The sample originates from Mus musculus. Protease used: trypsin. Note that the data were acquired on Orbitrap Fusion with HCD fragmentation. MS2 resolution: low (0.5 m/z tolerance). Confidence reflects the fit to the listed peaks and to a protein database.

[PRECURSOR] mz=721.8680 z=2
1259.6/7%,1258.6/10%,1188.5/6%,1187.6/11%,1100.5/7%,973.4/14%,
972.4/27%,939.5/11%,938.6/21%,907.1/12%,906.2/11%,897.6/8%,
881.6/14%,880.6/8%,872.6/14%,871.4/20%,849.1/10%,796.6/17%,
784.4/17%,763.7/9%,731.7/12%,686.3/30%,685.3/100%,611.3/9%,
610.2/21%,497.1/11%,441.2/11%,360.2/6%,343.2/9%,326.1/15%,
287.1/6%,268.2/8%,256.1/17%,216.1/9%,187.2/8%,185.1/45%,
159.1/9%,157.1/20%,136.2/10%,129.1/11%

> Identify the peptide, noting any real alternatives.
{"LAASQTSVPFDHLG": "99%"}

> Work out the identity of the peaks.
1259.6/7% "y12 M+1",1258.6/10% "y12",1188.5/6% "y11 M+1",1187.6/11% "y11",1100.5/7% "unassigned",973.4/14% "y9 M+1",
972.4/27% "y9",939.5/11% "unassigned",938.6/21% "unassigned",907.1/12% "unassigned",906.2/11% "unassigned",897.6/8% "unassigned",
881.6/14% "unassigned",880.6/8% "unassigned",872.6/14% "y8 M+1",871.4/20% "y8",849.1/10% "unassigned",796.6/17% "unassigned",
784.4/17% "y7",763.7/9% "unassigned",731.7/12% "unassigned",686.3/30% "y6 M+1",685.3/100% "y6",611.3/9% "unassigned",
610.2/21% "unassigned",497.1/11% "unassigned",441.2/11% "y4",360.2/6% "unassigned",343.2/9% "b4",326.1/15% "y3",
287.1/6% "unassigned",268.2/8% "unassigned",256.1/17% "b3",216.1/9% "unassigned",187.2/8% "unassigned",185.1/45% "b2",
159.1/9% "unassigned",157.1/20% "a2",136.2/10% "unassigned",129.1/11% "unassigned"

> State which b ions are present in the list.
b2, b3 and b4.